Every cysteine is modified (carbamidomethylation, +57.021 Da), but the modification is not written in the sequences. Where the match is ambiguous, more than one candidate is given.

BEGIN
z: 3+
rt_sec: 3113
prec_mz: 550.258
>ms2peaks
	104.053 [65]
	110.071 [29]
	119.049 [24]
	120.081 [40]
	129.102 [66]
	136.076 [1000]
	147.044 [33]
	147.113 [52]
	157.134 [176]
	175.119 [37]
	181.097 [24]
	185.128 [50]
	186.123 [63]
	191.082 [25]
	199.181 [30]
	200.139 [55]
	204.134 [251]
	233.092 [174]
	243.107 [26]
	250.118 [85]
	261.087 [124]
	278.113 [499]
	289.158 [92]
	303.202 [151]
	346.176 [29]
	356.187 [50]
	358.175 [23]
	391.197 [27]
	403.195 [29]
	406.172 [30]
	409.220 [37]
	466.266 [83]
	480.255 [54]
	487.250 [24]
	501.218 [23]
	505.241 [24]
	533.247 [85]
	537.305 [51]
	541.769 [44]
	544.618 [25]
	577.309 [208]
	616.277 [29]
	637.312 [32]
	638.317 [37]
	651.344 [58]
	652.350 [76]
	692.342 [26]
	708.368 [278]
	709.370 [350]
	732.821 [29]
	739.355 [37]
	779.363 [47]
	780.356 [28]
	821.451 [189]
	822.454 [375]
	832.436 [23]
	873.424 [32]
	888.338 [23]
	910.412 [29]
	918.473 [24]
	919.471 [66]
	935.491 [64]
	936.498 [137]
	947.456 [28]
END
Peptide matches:
1. AIASHCVMSDPASFR	99%
Mods: only the fixed ones | Elemental formula: C69H109N21O22S2 | Intensity explained: 17% | Cleavages seen: 9 of 14 | Measured neutral mass: 1647.752 Da
Peak identities: y1 at 175.119, y3 at 409.220, y5 at 577.309, y5^2+ at 289.158, y6 at 692.342, y7 at 779.363, y8 at 910.412, y9^2+ at 505.241, y13^2+ at 732.821, b2 at 185.128, b5 at 480.255, b7 at 739.355, y14-18^2+ at 780.356, a2 at 157.134, immonium M at 104.053, immonium H at 110.071, immonium F at 120.081
Probable co-eluting peptide: YNLGNAYVGK (2+, m/z 549.78): y1 at 147.113, y2 at 204.134, b2 at 278.113, y3 at 303.202, b3 at 391.197, y4 at 466.266, y5 at 537.305, y6 at 651.344, y7 at 708.368, y8 at 821.451, y9 at 935.491

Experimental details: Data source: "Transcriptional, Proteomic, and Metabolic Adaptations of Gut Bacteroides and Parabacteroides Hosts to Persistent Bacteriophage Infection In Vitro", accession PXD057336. The digesting enzyme was trypsin. Which instrument and fragmentation? Orbitrap Exploris 480 and HCD.